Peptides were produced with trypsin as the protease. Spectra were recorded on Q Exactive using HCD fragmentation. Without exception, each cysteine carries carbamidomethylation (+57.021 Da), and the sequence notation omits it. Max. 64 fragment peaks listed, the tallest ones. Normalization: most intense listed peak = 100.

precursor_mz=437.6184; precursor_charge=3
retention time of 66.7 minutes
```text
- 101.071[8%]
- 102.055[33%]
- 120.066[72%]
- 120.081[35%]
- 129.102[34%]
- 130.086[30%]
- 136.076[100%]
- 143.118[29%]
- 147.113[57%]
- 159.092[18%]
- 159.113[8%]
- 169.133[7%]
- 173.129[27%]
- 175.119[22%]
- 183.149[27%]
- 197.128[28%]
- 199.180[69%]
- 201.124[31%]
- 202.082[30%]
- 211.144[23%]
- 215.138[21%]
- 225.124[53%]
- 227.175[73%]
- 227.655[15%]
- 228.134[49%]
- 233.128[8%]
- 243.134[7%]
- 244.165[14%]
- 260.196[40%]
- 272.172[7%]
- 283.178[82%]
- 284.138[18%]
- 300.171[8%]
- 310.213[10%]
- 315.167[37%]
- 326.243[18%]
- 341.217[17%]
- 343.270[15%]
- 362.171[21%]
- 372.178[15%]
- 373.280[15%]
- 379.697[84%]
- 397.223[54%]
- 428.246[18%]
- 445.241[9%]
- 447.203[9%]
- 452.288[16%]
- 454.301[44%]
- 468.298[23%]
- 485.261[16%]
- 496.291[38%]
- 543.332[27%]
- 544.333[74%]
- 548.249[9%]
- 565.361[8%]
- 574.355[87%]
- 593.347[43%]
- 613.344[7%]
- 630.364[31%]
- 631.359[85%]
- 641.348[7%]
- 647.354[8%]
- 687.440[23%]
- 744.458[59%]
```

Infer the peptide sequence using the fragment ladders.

The precursor m/z of 437.6184 at charge 3+ translates to a neutral mass of 1309.833 Da.

y series, C-terminal residue first, counted from water plus a proton (19.018):
y1 147.113: +128.095 = K
y2 260.196: +113.083 = L/I
y3 373.280: +113.084 = L/I
y5 574.355: +201.075 = a gap that fits N + S (order open)
y6 687.440: +113.085 = L/I
y7 744.458: +57.018 = G
From: last y ion; to: whole peptide (MH+); difference: 566.38 = an unresolved gap

b ladder as read from the N-terminus, with a proton (1.007) as the base:
b2 227.175: +226.168 = a mass that would fit L/I + L/I
b3 326.243: +99.068 = V
b4 454.301: +128.058 = Q

The complement of y 744.458 lies 113.09 from b 454.301: L/I

Together the steps give [226.168]VQLGL[201.075]LLK, with each open stretch written as its mass. L = Leu or Ile.

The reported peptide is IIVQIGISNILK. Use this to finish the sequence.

226.168: II, 226.168 by calculation
201.075: SN, 201.075 by calculation
The whole peptide comes to 1309.833 Da, against 1309.833 measured.

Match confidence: secure
Explained peaks:
147.113 → y1+
260.196 → y2+
373.280 → y3+
244.165 → y4++
574.355 → y5+
687.440 → y6+
744.458 → y7+
227.175 → b2+
326.243 → b3+
454.301 → b4+
129.102 → y1-H2O+
130.086 → y1-NH3+
199.180 → a2+
315.167 → ISN internal
341.217 → IVQ internal
101.071 → imm Q